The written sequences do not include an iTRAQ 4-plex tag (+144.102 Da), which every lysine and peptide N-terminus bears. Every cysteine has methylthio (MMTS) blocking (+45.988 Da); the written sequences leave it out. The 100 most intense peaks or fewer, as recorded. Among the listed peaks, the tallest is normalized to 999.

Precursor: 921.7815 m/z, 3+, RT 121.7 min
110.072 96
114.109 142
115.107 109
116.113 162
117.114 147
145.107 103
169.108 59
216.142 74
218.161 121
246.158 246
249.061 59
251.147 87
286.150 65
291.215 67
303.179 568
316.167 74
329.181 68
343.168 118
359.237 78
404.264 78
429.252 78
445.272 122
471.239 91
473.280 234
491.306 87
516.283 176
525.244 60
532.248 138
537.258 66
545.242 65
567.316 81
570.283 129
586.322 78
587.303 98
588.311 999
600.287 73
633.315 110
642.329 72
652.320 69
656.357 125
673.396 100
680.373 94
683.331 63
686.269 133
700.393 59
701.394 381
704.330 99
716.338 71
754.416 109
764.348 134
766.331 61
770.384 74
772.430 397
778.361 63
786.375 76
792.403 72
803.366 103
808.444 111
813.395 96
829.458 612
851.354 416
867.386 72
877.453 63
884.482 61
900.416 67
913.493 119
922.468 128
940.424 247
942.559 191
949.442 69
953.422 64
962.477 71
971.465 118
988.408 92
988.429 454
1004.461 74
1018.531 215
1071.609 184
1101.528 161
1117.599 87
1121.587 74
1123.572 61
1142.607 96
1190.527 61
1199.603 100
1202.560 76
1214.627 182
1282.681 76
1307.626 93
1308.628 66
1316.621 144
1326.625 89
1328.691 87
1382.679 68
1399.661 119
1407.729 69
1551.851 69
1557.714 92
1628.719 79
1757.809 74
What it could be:
* TLNDLAGIEAGTM[+15.9949]NTIHSMTNDQR [99%]
Modifications: oxidation on M13 | Molecular formula: C109[13C]3H187N34[15N]O42S2 | Calculated mass: 2762.3085 Da | Cleavages seen: 16 of 23 | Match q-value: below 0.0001 | Neutral mass: 2762.323 Da | Order not fixed by the main ion series: I8-A10, G11-M13, M19-T20, N21-D22, Q23-R24
Matched peaks: [(303.179, "y2"), (532.248, "y4"), (764.348, "y6"), (851.354, "y7"), (988.429, "y8"), (1101.528, "y9"), (1202.560, "y10"), (1316.621, "y11"), (246.158, "b1"), (359.237, "b2"), (473.280, "b3"), (588.311, "b4"), (701.394, "b5"), (772.430, "b6"), (829.458, "b7"), (1142.607, "b10"), (286.150, "y2-NH3"), (1557.714, "y14-CH4SO"), (754.416, "b6-H2O"), (1282.681, "b12-H2O"), (218.161, "a1"), (673.396, "a5"), (329.181, "int(NTI)"), (110.072, "immonium H"), (114.109, "reporter"), (115.107, "reporter"), (116.113, "reporter"), (117.114, "reporter")]

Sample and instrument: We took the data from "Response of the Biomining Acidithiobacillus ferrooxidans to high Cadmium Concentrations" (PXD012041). The sample was sourced from Acidithiobacillus ferrooxidans ATCC 53993. Experimental condition: strain: ATCC 53993; material: cells; itraq mix: control (114), adapted to 100 mM CdSO4 (115), 60 min shock in 75 mM CdSO4 (116). Cleavage enzyme: trypsin. Instrument for these spectra: TripleTOF 5600.